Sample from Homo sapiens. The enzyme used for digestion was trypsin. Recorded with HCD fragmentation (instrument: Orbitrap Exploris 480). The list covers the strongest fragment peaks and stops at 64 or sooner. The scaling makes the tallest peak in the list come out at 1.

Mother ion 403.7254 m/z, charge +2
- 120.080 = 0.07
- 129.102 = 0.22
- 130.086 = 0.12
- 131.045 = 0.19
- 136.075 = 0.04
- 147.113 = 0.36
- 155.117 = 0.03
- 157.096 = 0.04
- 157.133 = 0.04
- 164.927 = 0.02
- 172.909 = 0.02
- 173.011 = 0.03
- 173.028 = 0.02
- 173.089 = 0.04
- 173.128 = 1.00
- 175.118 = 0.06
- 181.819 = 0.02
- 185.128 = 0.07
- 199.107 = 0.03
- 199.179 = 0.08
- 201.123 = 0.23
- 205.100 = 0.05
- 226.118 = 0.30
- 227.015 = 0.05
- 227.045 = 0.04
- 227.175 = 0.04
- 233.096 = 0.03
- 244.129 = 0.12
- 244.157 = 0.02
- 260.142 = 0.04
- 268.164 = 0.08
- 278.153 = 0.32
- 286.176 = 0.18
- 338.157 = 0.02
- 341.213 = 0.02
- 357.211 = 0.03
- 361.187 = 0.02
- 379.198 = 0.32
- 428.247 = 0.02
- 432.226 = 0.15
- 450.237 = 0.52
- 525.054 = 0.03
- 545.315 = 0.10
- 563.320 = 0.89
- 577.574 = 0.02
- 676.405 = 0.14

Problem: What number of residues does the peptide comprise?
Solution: 7 residues long.

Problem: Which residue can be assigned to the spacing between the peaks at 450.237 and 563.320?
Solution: A gap of 113.083 fits leucine or isoleucine (L/I), residue mass 113.084.

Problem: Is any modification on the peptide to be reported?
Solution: Yes. Reportable: carbamylation on the N-terminus.

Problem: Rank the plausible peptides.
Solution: (+43.01)-SLLATMK (prob. 90%)

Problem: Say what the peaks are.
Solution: y1-H2O at 129.10; y1-NH3 at 130.09; b1 at 131.05; y1 at 147.11; int(LA-CO) at 157.13; int(LA) at 185.13; int(LL-CO) at 199.18; int(TM-CO) at 205.10; b2-H2O at 226.12; int(LL) at 227.18; int(TM) at 233.10; b2 at 244.13; y2-H2O at 260.14; int(LAT-H2O) at 268.16; y2 at 278.15; int(LAT) at 286.18; b3 at 357.21; y3-H2O at 361.19; y3 at 379.20; b4 at 428.25; y4-H2O at 432.23; y4 at 450.24; y5-H2O at 545.32; y5 at 563.32; y6 at 676.41